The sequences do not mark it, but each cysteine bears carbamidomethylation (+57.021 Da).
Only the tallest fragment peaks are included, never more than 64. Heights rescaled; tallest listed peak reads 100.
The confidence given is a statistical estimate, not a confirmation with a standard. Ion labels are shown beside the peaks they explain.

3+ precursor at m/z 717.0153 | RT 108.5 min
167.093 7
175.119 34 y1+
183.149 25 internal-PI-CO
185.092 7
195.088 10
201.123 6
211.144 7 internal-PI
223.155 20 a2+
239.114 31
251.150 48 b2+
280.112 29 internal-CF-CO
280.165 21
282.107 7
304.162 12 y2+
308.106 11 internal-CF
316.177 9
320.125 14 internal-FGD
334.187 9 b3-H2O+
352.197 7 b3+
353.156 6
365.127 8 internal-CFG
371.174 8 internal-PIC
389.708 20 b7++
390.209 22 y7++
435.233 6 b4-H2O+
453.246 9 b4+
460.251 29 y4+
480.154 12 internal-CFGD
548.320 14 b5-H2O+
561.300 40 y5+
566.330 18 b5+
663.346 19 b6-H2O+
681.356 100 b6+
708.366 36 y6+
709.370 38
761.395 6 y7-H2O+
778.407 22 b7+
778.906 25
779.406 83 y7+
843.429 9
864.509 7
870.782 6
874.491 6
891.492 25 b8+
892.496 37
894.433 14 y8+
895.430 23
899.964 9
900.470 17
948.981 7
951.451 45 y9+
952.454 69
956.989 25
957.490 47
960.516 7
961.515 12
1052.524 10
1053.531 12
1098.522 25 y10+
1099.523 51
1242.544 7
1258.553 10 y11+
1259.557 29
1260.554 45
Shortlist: {"HLTTIDPICFGDAFTGVER": "99%"}
PTMs: only the fixed ones; Chemical formula: C95H145N25O30S; Calculated monoisotopic mass: 2148.0310 Da; Error: -3.2 ppm; Share of listed intensity explained: 57%; Bond coverage: 16 of 18; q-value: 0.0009; Protein match: Vitellogenin (NEMVEDRAFT_v1g205229, A7S177); Observed mass: 2148.024 Da; Peptide ends: one end was not made by the enzyme

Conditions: The sample was taken from Nematostella vectensis. Proteins were proteolysed with trypsin. Fragment spectra were generated by HCD and measured on Q Exactive.